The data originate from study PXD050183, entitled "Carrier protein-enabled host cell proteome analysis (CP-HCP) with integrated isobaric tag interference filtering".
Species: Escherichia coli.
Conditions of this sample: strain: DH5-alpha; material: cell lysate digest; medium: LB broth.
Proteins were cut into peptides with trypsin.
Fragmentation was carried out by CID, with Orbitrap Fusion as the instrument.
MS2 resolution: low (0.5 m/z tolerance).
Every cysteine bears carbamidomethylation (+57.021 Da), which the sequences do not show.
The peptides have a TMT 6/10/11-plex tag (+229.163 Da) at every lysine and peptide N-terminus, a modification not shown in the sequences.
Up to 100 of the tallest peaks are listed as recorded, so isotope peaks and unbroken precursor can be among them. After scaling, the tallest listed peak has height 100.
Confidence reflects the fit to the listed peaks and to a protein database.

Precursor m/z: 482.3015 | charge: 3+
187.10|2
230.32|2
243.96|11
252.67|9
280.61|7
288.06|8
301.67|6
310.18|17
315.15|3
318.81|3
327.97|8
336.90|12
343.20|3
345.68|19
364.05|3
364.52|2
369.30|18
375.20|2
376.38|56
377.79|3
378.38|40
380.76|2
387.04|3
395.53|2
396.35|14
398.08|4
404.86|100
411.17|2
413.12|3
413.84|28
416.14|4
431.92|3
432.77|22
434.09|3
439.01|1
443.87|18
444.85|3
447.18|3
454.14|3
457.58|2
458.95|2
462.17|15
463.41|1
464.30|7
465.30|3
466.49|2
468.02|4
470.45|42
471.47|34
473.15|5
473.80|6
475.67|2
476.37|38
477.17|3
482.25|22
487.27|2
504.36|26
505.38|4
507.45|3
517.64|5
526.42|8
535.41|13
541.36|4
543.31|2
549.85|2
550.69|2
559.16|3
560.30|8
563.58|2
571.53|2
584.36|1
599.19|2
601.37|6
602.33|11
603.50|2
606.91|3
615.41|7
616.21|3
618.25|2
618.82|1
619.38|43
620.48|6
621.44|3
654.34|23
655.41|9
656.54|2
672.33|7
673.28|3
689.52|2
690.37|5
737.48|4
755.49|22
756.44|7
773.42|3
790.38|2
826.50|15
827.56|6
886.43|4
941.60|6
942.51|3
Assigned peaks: 376.38 y1 +K, 504.36 y2 +Q, 252.67 y2^2, 619.38 y3 +D, 310.18 y3^2, 690.37 y4 +A, 345.68 y4^2, 396.35 y5^2 +T, 343.20 b1 +L, 541.36 b3 +PT, 654.34 b4 +L, 755.49 b5 +T, 378.38 b5^2, 826.50 b6 +A, 413.84 b6^2, 941.60 b7 +D, 535.41 b8^2 +Q, 601.37 y3-18, 602.33 y3-17, 336.90 y4-18^2, 443.87 y6-18^2, 369.30 b5-18^2, 404.86 b6-18^2, 476.37 parent-18^3, 505.38 y2 M+1, 603.50 y3-17 M+1, 620.48 y3 M+1, 655.41 b4 M+1, 756.44 b5 M+1, 827.56 b6 M+1, 942.51 b7 M+1
Ranking:
1) LPTLTADQK - confident, 99%
Modified residues: only the fixed ones
Molecular formula: C59[13C]8H115N13[15N]2O19
Theoretical neutral mass: 1443.8703 Da
Error: +8.6 ppm
Matched intensity: 62%
Bond coverage: 7 of 8
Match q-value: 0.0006
From protein: Uncharacterized protein YiaF (yiaF, P0ADK2)
Protein's organism: Escherichia coli
Observed mass: 1443.883 Da
Order not fixed by the main ion series: P2-T3